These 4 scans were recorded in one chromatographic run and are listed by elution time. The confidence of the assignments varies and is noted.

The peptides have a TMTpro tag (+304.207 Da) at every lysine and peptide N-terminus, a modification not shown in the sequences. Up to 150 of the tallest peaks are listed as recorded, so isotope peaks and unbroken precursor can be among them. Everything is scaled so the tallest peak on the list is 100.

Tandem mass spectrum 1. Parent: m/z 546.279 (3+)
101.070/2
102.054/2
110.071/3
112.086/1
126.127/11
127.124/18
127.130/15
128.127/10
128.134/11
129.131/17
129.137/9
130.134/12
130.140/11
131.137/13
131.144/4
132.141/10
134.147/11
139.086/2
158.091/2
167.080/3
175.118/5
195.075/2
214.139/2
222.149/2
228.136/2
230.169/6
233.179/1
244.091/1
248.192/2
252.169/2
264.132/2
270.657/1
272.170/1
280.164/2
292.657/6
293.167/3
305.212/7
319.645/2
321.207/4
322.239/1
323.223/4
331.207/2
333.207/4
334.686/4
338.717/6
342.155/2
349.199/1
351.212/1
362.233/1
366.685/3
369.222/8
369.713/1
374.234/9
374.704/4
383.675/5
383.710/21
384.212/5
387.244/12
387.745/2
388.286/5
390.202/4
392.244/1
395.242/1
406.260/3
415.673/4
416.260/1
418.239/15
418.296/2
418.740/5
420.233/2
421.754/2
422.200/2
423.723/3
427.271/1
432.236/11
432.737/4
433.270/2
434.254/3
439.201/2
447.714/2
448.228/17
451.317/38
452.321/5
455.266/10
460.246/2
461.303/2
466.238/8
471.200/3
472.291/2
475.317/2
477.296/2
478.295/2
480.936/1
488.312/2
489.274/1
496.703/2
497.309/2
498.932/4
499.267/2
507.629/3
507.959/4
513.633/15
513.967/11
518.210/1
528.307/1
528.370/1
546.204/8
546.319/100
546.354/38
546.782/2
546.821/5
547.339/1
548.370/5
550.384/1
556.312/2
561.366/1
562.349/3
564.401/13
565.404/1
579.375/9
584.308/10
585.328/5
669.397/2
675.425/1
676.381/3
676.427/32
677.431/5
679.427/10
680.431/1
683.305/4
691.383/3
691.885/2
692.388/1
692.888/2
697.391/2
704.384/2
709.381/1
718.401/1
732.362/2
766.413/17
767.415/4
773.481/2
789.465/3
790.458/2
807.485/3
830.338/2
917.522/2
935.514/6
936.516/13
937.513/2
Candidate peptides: {"S(ph)PNM(ox)QDLK": 0.99}
Formula: C54[13C]14H116N13[15N]4O24PS | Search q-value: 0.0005
Marked peaks: {"101.070": "imm. Q", "126.127": "reporter ion", "127.124": "reporter ion", "127.130": "reporter ion", "128.127": "reporter ion", "128.134": "reporter ion", "129.131": "reporter ion", "129.137": "reporter ion", "130.134": "reporter ion", "130.140": "reporter ion", "131.137": "reporter ion", "131.144": "reporter ion", "132.141": "reporter ion", "134.147": "reporter ion", "305.212": "cleaved tag", "395.242": "y4-H2O²⁺", "451.317": "y1", "452.321": "y1+i", "564.401": "y2", "565.404": "y2+i", "585.328": "b3-H3PO4", "679.427": "y3", "680.431": "y3+i", "683.305": "b3", "732.362": "b4-H3PO4", "790.458": "y4-NH3", "807.485": "y4", "830.338": "b4", "936.516": "y5-H2O", "937.513": "y5-H2O+i"}

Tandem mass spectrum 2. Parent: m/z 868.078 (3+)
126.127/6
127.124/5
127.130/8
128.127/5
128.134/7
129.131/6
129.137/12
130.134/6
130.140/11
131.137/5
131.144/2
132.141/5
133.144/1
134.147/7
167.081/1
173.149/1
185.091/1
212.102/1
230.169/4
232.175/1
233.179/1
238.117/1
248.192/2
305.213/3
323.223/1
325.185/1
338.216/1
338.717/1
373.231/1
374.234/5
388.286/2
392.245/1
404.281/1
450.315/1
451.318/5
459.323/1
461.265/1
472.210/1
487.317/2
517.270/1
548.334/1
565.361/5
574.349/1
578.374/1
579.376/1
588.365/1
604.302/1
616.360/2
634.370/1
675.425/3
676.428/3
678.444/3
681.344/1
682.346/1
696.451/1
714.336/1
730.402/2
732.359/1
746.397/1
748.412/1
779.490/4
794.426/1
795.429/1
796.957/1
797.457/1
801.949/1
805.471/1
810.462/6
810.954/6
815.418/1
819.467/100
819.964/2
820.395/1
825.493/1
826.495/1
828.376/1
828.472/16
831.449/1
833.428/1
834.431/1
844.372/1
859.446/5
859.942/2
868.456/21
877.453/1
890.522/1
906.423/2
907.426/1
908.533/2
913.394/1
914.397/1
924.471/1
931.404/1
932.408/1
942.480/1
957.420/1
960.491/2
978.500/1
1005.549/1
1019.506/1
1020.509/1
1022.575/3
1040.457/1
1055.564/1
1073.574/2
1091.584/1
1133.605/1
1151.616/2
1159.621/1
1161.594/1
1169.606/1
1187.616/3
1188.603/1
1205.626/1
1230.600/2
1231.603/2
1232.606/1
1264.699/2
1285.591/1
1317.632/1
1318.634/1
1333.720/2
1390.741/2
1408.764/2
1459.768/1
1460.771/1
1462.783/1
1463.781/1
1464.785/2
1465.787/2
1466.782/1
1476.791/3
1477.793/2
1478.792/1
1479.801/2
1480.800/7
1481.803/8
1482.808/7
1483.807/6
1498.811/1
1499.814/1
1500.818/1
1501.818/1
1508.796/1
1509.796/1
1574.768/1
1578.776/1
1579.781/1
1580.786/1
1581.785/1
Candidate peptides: {"SSLGDS(ph)PSAVSPNLSSGASPASSR": 0.25, "S(ph)SLGDSPSAVSPNLSSGASPASSR": 0.20}
Marked peaks for the leading candidate: {"126.127": "reporter ion", "127.124": "reporter ion", "127.130": "reporter ion", "128.127": "reporter ion", "128.134": "reporter ion", "129.131": "reporter ion", "129.137": "reporter ion", "130.134": "reporter ion", "130.140": "reporter ion", "131.137": "reporter ion", "131.144": "reporter ion", "132.141": "reporter ion", "133.144": "reporter ion", "134.147": "reporter ion", "305.213": "cleaved tag", "392.245": "b1", "461.265": "b2-H2O", "517.270": "y5", "574.349": "b3-H2O", "604.302": "y6", "732.359": "y8", "746.397": "b5-H2O", "833.428": "b6-H3PO4", "834.431": "b6-H3PO4+i", "906.423": "y10", "907.426": "y10+i", "913.394": "b6-H2O", "914.397": "b6-H2O+i", "931.404": "b6", "932.408": "b6+i", "1019.506": "y11", "1020.509": "y11+i", "1187.616": "b10-H3PO4", "1230.600": "y13", "1231.603": "y13+i", "1232.606": "y13+2i", "1285.591": "b10", "1317.632": "y14", "1318.634": "y14+i", "1574.768": "y17"}

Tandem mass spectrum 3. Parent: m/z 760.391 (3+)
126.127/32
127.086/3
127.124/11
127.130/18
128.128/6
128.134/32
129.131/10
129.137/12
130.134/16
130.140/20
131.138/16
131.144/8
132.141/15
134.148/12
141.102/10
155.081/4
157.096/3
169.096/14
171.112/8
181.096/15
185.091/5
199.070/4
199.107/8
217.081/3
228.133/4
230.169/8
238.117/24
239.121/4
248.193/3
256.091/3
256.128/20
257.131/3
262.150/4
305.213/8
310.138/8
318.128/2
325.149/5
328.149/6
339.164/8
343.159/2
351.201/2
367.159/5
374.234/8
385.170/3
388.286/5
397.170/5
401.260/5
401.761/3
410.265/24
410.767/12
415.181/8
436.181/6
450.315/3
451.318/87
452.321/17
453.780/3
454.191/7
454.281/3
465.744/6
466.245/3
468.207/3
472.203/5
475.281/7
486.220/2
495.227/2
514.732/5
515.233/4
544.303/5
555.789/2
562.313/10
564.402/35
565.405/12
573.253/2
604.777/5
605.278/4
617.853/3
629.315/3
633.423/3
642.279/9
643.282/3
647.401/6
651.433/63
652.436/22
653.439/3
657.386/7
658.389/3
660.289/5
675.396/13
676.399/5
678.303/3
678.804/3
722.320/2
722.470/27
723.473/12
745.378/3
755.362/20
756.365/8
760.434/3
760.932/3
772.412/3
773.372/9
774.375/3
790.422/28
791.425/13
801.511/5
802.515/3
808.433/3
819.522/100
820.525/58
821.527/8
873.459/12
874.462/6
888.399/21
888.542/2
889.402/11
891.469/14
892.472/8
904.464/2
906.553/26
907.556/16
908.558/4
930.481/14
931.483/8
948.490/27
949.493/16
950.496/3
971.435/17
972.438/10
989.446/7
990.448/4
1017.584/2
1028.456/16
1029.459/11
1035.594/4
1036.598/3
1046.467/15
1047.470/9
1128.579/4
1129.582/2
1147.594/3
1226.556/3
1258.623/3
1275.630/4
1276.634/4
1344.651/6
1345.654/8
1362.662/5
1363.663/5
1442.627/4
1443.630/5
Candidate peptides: {"S(ph)TSIDTGPTESPASLK": 0.95}
Formula: C82[13C]14H162N19[15N]4O37P | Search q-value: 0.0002
Marked peaks: {"126.127": "reporter ion", "127.086": "int. GP-CO", "127.124": "reporter ion", "127.130": "reporter ion", "128.128": "reporter ion", "128.134": "reporter ion", "129.131": "reporter ion", "129.137": "reporter ion", "130.134": "reporter ion", "130.140": "reporter ion", "131.138": "reporter ion", "131.144": "reporter ion", "132.141": "reporter ion", "134.148": "reporter ion", "141.102": "int. PA-CO", "155.081": "int. GP", "157.096": "int. SP-CO", "169.096": "int. PA", "171.112": "int. PT-CO", "181.096": "int. PT-H2O", "185.091": "int. SP", "199.070": "int. DT-H2O", "199.107": "int. PT", "217.081": "int. DT", "238.117": "int. TGP-H2O", "239.121": "int. TGP-H2O+i", "256.128": "int. TGP", "257.131": "int. TGP+i", "305.213": "cleaved tag", "310.138": "int. PTE-H2O", "318.128": "int. TES", "328.149": "int. PTE", "343.159": "int. SPAS", "385.170": "int. GPTE", "401.260": "y5-H2O²⁺", "401.761": "y5-H2O²⁺+i", "410.265": "y5²⁺", "410.767": "y5²⁺+i", "415.181": "int. PTES", "451.318": "y1", "452.321": "y1+i", "453.780": "y6²⁺", "454.281": "y6²⁺+i", "475.281": "b2-H3PO4", "562.313": "b3-H3PO4", "564.402": "y2", "565.405": "y2+i", "573.253": "b2", "633.423": "y3-H2O", "642.279": "b3-H2O", "643.282": "b3-H2O+i", "651.433": "y3", "652.436": "y3+i", "653.439": "y3+2i", "660.289": "b3", "675.396": "b4-H3PO4", "676.399": "b4-H3PO4+i", "722.470": "y4", "723.473": "y4+i", "745.378": "y12-NH3²⁺", "755.362": "b4-H2O", "756.365": "b4-H2O+i", "773.372": "b4", "774.375": "b4+i", "790.422": "b5-H3PO4", "791.425": "b5-H3PO4+i", "801.511": "y5-H2O", "802.515": "y5-H2O+i", "819.522": "y5", "820.525": "y5+i", "821.527": "y5+2i", "888.399": "b5", "888.542": "y6-H2O", "889.402": "b5+i", "891.469": "b6-H3PO4", "892.472": "b6-H3PO4+i", "906.553": "y6", "907.556": "y6+i", "908.558": "y6+2i", "948.490": "b7-H3PO4", "949.493": "b7-H3PO4+i", "950.496": "b7-H3PO4+2i", "971.435": "b6-H2O", "972.438": "b6-H2O+i", "989.446": "b6", "990.448": "b6+i", "1017.584": "y7-H2O", "1028.456": "b7-H2O", "1029.459": "b7-H2O+i", "1035.594": "y7", "1036.598": "y7+i", "1046.467": "b7", "1047.470": "b7+i", "1226.556": "b9-H2O", "1275.630": "b10-H3PO4", "1276.634": "b10-H3PO4+i", "1362.662": "b11-H3PO4", "1363.663": "b11-H3PO4+i", "1442.627": "b11-H2O", "1443.630": "b11-H2O+i"}

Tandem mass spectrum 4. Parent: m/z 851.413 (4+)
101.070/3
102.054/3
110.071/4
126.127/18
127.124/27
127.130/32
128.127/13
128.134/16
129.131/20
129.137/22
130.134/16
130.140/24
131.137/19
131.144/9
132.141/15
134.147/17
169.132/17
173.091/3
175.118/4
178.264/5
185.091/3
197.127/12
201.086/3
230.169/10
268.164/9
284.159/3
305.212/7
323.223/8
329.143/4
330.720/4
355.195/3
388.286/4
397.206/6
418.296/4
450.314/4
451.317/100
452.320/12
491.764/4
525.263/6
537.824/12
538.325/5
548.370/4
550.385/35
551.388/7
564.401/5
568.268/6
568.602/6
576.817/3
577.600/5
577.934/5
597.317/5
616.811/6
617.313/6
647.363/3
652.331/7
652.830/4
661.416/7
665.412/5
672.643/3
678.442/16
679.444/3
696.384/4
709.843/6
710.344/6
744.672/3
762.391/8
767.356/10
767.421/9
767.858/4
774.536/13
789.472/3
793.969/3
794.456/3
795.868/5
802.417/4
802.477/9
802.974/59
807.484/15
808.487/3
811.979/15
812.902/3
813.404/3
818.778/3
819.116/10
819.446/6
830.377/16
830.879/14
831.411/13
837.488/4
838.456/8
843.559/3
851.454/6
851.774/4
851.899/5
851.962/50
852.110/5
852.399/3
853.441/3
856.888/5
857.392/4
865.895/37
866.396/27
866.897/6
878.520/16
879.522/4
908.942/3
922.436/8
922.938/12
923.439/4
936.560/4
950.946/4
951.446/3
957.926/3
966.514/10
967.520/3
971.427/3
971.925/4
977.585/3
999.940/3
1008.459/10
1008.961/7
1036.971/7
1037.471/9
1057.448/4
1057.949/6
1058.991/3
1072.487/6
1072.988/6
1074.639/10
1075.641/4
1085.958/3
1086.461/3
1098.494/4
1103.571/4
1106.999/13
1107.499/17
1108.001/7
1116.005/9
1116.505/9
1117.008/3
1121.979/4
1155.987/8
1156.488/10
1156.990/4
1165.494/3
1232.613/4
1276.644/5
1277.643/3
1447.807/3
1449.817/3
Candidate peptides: {"YEVAAQHEADDGS(ph)ALGDGASPVAEQVK": 0.99}
Formula: C130[13C]14H227N34[15N]4O54P | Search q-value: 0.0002
Marked peaks: {"101.070": "imm. Q", "102.054": "imm. E", "110.071": "imm. H", "126.127": "reporter ion", "127.124": "reporter ion", "127.130": "reporter ion", "128.127": "reporter ion", "128.134": "reporter ion", "129.131": "reporter ion", "129.137": "reporter ion", "130.134": "reporter ion", "130.140": "reporter ion", "131.137": "reporter ion", "131.144": "reporter ion", "132.141": "reporter ion", "134.147": "reporter ion", "169.132": "int. PV-CO", "173.091": "int. EA-CO", "185.091": "int. SP", "197.127": "int. PV", "201.086": "int. EA", "268.164": "int. PVA", "284.159": "int. SPV", "305.212": "cleaved tag", "329.143": "int. AEQ", "355.195": "int. ASPV", "397.206": "int. PVAE", "451.317": "y1", "452.320": "y1+i", "525.263": "int. PVAEQ", "537.824": "y7²⁺", "538.325": "y7²⁺+i", "550.385": "y2", "551.388": "y2+i", "597.317": "b2", "616.811": "b8²⁺", "617.313": "b8²⁺+i", "652.331": "b9²⁺", "652.830": "b9²⁺+i", "661.416": "y3-NH3", "678.442": "y3", "679.444": "y3+i", "696.384": "b3", "709.843": "b10²⁺", "710.344": "b10²⁺+i", "767.356": "b11²⁺", "767.421": "b4", "767.858": "b11²⁺+i", "789.472": "y4-H2O", "795.868": "b12²⁺", "807.484": "y4", "808.487": "y4+i", "830.377": "b13-H3PO4²⁺", "830.879": "b13-H3PO4²⁺+i", "838.456": "b5", "865.895": "b14-H3PO4²⁺", "866.396": "b14-H3PO4²⁺+i", "866.897": "b14-H3PO4²⁺+2i", "878.520": "y5", "879.522": "y5+i", "922.436": "b15-H3PO4²⁺", "922.938": "b15-H3PO4²⁺+i", "923.439": "b15-H3PO4²⁺+2i", "950.946": "b16-H3PO4²⁺", "951.446": "b16-H3PO4²⁺+i", "966.514": "b6", "967.520": "b6+i", "971.427": "b15²⁺", "971.925": "b15²⁺+i", "977.585": "y6", "999.940": "b16²⁺", "1008.459": "b17-H3PO4²⁺", "1008.961": "b17-H3PO4²⁺+i", "1036.971": "b18-H3PO4²⁺", "1037.471": "b18-H3PO4²⁺+i", "1057.448": "b17²⁺", "1057.949": "b17²⁺+i", "1072.487": "b19-H3PO4²⁺", "1072.988": "b19-H3PO4²⁺+i", "1074.639": "y7", "1075.641": "y7+i", "1085.958": "b18²⁺", "1086.461": "b18²⁺+i", "1103.571": "b7", "1116.005": "b20-H3PO4²⁺", "1116.505": "b20-H3PO4²⁺+i", "1117.008": "b20-H3PO4²⁺+2i", "1155.987": "b20-H2O²⁺", "1156.488": "b20-H2O²⁺+i", "1156.990": "b20-H2O²⁺+2i", "1232.613": "b8"}

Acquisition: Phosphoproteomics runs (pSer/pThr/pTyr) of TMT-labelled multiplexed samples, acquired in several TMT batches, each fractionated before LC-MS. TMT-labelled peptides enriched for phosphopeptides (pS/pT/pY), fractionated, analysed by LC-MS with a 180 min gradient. Sample details: fraction: 5. The proteins were cleaved with trypsin. Peptide fragmentation: HCD.